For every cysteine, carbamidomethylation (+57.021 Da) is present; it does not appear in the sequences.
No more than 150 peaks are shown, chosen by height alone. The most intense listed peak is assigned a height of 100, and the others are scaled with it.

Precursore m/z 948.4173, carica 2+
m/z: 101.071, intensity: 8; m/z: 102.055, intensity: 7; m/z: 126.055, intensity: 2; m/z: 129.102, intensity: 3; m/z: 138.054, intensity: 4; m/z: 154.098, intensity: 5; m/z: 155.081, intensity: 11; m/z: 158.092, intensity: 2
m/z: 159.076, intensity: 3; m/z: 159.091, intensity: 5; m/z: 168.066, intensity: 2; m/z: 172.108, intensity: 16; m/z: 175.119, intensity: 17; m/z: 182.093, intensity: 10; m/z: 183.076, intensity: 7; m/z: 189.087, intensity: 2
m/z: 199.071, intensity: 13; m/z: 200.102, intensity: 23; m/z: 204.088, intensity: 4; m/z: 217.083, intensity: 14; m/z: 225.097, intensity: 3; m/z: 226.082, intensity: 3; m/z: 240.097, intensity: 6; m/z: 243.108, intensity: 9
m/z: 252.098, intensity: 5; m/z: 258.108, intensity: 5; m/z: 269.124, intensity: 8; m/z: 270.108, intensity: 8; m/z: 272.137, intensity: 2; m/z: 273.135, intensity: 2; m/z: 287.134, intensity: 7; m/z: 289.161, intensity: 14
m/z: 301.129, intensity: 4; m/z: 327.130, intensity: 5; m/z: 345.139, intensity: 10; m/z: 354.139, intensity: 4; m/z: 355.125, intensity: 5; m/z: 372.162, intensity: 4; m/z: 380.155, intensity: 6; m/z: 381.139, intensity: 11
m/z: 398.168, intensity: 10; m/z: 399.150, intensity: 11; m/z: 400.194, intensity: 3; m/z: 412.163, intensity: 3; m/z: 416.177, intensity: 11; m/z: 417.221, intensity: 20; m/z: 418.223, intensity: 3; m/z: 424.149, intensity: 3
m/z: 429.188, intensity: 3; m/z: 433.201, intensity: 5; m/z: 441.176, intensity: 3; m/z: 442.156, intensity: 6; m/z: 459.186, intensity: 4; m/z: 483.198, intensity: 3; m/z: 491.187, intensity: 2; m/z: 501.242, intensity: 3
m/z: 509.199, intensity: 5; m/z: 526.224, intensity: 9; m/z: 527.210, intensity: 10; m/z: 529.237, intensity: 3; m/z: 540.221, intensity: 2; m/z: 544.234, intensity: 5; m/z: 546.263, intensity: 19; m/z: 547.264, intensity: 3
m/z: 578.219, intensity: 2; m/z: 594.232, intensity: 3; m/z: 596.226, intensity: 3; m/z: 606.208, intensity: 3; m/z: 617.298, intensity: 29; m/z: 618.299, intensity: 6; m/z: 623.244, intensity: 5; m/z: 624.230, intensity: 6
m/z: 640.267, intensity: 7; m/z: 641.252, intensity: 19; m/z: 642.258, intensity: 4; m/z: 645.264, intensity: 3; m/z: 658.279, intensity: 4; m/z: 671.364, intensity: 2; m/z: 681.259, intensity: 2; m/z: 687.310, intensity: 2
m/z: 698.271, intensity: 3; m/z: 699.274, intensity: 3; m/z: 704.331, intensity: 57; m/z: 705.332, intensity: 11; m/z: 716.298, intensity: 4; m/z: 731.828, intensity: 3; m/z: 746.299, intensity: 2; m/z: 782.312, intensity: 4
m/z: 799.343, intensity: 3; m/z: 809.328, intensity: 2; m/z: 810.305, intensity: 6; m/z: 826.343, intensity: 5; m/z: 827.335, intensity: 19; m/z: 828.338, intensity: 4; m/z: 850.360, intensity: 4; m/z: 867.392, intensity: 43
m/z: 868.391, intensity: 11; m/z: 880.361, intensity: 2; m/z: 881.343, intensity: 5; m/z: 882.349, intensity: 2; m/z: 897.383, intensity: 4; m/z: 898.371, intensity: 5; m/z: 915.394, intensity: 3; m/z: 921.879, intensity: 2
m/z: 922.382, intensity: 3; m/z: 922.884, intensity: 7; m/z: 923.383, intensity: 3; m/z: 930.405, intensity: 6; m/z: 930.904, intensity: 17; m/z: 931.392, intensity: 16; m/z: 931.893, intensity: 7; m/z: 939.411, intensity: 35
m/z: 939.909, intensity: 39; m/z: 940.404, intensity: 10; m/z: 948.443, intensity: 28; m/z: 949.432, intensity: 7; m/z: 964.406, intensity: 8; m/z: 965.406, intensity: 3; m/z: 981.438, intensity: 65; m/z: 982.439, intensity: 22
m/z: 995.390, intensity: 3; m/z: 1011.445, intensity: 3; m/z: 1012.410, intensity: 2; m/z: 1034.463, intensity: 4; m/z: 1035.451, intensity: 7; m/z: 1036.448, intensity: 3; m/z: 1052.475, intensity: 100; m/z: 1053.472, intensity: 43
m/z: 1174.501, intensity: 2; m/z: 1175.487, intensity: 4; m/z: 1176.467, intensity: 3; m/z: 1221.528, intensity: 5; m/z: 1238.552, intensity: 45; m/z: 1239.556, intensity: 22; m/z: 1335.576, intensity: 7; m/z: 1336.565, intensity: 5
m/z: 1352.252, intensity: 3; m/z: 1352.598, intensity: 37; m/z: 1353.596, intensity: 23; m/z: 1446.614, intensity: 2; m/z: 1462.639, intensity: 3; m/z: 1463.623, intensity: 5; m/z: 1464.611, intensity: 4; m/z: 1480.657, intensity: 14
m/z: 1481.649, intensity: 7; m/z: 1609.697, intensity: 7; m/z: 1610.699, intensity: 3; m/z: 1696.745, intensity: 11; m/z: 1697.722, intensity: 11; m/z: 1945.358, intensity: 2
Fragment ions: 101.071 a1, 102.055 Imm-E, 158.092 y1-NH3, 159.076 internal AS, 159.091 Imm-W, 172.108 a2, 175.119 y1, 182.093 b2-H2O, 183.076 b2-NH3, 189.087 internal SE-CO, 199.071 internal SE-H2O, 200.102 b2, 217.083 internal SE, 240.097 internal EQ-H2O, 243.108 internal QN, 258.108 internal EQ, 269.124 b3-H2O, 270.108 b3-NH3, 272.137 y2-NH3, 273.135 internal NW-CO, 287.134 b3, 289.161 y2, 301.129 internal NW, 327.130 internal SEQ-H2O, 345.139 internal SEQ, 398.168 b4-H2O, 399.150 b4-NH3, 400.194 y3-NH3, 416.177 b4, 417.221 y3, 418.223 y3 isotope, 429.188 internal QNW, 459.186 internal SEQN, 526.224 b5-H2O, 527.210 b5-NH3, 529.237 y4-NH3, 544.234 b5, 546.263 y4, 547.264 y4 isotope, 617.298 y5, 618.299 y5 isotope, 640.267 b6-H2O, 641.252 b6-NH3, 642.258 b6-NH3 isotope, 658.279 b6, 687.310 y6-NH3, 704.331 y6, 705.332 y6 isotope, 731.828 y12-H2O^2+, 826.343 b7-H2O, 827.335 b7-NH3, 828.338 b7-NH3 isotope, 850.360 y7-NH3, 867.392 y7, 868.391 y7 isotope, 897.383 b8-H2O, 898.371 b8-NH3, 915.394 b8, 939.411 precursor-H2O^2+, 939.909 precursor-H2O^2+ isotope, 940.404 precursor-H2O^2+ 2nd isotope, 964.406 y8-NH3, 965.406 y8-NH3 isotope, 981.438 y8, 982.439 y8 isotope, 1012.410 b9-NH3, 1034.463 y9-H2O, 1035.451 y9-NH3, 1036.448 y9-NH3 isotope, 1052.475 y9, 1053.472 y9 isotope, 1221.528 y10-NH3, 1238.552 y10, 1239.556 y10 isotope, 1335.576 y11-NH3, 1352.598 y11, 1353.596 y11 isotope, 1462.639 y12-H2O, 1463.623 y12-NH3, 1480.657 y12, 1481.649 y12 isotope, 1609.697 y13, 1610.699 y13 isotope
Top candidate: QASEQNWANYSAEQNR - near certain, 99%
Monoisotopic mass: 1894.8194 Da | Bond coverage: 14 of 15 | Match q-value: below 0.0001 | Protein's organism: Mus musculus | Precursor neutral mass: 1894.820 Da

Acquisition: The sample derives from Mus musculus. Recorded for this sample: genotype: wild type; material: forebrain; extract: integral membrane fraction (carbonate-extracted); time: adult. The proteins were cleaved with trypsin.